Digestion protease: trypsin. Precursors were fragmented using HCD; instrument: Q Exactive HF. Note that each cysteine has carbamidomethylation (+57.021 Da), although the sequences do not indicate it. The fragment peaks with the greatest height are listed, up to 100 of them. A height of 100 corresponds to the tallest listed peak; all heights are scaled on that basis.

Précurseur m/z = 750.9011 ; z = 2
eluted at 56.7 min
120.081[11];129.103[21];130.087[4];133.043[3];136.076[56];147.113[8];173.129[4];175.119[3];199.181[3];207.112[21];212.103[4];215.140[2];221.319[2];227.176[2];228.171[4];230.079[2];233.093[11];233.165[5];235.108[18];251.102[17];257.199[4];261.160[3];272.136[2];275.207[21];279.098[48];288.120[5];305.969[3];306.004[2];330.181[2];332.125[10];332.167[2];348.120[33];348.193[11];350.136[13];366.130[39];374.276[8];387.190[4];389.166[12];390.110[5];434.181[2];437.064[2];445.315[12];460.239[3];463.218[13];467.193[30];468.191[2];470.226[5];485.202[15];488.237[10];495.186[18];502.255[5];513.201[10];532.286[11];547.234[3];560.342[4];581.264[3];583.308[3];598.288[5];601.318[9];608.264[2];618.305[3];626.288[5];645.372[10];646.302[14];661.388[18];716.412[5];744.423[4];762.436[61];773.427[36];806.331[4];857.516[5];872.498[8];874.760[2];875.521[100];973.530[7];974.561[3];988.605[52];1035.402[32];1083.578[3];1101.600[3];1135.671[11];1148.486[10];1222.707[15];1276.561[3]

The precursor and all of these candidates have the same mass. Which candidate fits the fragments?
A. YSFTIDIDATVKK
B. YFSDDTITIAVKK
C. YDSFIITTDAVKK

Choice C (YDSFIITTDAVKK).

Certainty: firm
Peak labels: 147.113 [y(1)] | 275.207 [y(2)] | 374.276 [y(3)] | 445.315 [y(4)] | 560.342 [y(5)] | 661.388 [y(6)] | 762.436 [y(7)] | 875.521 [y(8)] | 988.605 [y(9)] | 1135.671 [y(10)] | 1222.707 [y(11)] | 279.098 [b(2)] | 366.130 [b(3)] | 513.201 [b(4)] | 626.288 [b(5)] | 129.103 [y(1)-H2O] | 130.087 [y(1)-NH3] | 257.199 [y(2)-H2O] | 744.423 [y(7)-H2O] | 857.516 [y(8)-H2O] | 348.120 [b(3)-H2O] | 495.186 [b(4)-H2O] | 251.102 [a(2)] | 485.202 [a(4)] | 598.288 [a(5)] | 199.181 [int. II-CO] | 207.112 [int. SF-CO] | 215.140 [int. IT] | 227.176 [int. II] | 228.171 [int. VK] | 233.165 [int. FI-CO] | 235.108 [int. SF] | 261.160 [int. FI] | 288.120 [int. TDA] | 330.181 [int. SFI-H2O] | 332.125 [int. DSF-H2O] | 348.193 [int. SFI] | 350.136 [int. DSF] | 387.190 [int. TDAV] | 389.166 [int. TTDA] | 463.218 [int. DSFI] | 120.081 [imm. F] | 136.076 [imm. Y]